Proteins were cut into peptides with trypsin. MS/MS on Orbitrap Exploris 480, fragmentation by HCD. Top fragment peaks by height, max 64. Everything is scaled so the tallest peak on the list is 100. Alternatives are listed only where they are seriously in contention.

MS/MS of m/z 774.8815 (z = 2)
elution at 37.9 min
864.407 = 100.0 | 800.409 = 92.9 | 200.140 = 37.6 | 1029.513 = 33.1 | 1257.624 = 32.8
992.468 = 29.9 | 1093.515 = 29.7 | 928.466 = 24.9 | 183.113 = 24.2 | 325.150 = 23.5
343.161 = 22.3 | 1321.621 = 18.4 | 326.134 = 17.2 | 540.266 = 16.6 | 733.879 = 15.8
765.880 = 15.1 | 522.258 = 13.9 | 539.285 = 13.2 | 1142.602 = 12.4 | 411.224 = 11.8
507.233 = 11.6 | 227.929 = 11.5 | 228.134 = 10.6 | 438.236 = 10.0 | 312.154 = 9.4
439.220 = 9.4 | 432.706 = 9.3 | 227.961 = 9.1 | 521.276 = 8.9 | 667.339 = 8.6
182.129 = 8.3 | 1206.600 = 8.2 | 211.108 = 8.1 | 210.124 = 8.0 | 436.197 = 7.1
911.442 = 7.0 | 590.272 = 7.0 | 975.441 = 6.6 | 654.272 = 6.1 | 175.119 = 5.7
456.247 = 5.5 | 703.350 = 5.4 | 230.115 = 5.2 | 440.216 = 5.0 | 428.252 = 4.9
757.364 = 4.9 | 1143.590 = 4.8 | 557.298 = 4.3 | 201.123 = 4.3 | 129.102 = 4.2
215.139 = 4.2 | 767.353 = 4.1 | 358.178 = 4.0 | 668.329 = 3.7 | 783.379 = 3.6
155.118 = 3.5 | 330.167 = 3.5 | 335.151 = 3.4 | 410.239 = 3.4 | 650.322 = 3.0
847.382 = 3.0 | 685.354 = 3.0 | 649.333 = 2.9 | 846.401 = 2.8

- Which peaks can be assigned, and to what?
  175.119 [y1 +R], 335.151 [y2 +C(cam)], 436.197 [y3 +T], 507.233 [y4 +A], 654.272 [y5 +M(ox)], 767.353 [y6 +L], 864.407 [y7 +P], 432.706 [y7^2], 992.468 [y8 +Q], 1093.515 [y9 +T], 1206.600 [y10 +L], 1321.621 [y11 +D], 228.134 [b2 +QV], 343.161 [b3 +D], 456.247 [b4 +L], 557.298 [b5 +T], 685.354 [b6 +Q], 590.272 [y5-CH4SO], 800.409 [y7-CH4SO], 846.401 [y7-H2O], 847.382 [y7-NH3], 928.466 [y8-CH4SO], 975.441 [y8-NH3], 1029.513 [y9-CH4SO], 1142.602 [y10-CH4SO], 1257.624 [y11-CH4SO], 210.124 [b2-H2O], 211.108 [b2-NH3], 325.150 [b3-H2O], 326.134 [b3-NH3], 438.236 [b4-H2O], 439.220 [b4-NH3], 539.285 [b5-H2O], 540.266 [b5-NH3], 667.339 [b6-H2O], 668.329 [b6-NH3], 200.140 [a2], 428.252 [a4], 765.880 [p-H2O^2], 215.139 [int(LT)], 230.115 [int(TQ)], 312.154 [int(DLT-H2O)], 330.167 [int(DLT)], 358.178 [int(PLM(ox))]

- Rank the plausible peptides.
  QVDLTQPLM(ox)ATC(cam)R
How sure: 99%

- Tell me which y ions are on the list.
  y1, y2, y3, y4, y5, y6, y7, y8, y9, y10 and y11.